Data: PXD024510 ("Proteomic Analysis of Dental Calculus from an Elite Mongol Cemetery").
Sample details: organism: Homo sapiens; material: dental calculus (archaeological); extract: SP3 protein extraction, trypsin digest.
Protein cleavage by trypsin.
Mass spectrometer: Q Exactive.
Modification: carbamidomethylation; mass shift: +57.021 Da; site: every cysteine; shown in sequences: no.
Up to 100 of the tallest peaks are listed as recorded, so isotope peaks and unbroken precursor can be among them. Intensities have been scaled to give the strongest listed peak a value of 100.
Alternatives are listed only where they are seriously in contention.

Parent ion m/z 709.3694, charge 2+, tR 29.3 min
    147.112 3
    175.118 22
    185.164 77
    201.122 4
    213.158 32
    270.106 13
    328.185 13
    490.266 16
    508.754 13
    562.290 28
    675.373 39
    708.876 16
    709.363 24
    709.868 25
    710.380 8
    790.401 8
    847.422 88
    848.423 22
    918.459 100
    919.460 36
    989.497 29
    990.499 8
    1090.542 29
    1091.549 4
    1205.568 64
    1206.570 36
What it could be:
* VIDTAAGDLGTSAAR [99%]
PTMs: none | Elemental formula: C58H100N18O23 | Intensity explained: 90% | Residues the ladder does not order: V1-I2, G10-A14
Peak assignments:
  175.118 y1
  562.290 y6
  675.373 y7
  790.401 y8
  847.422 y9
  918.459 y10
  989.497 y11
  1090.542 y12
  1205.568 y13
  213.158 b2
  328.185 b3
  185.164 a2
  709.363 parent^2+
  709.868 parent^2+ isotope
  848.423 y9 isotope
  919.460 y10 isotope
  990.499 y11 isotope
  1091.549 y12 isotope
  1206.570 y13 isotope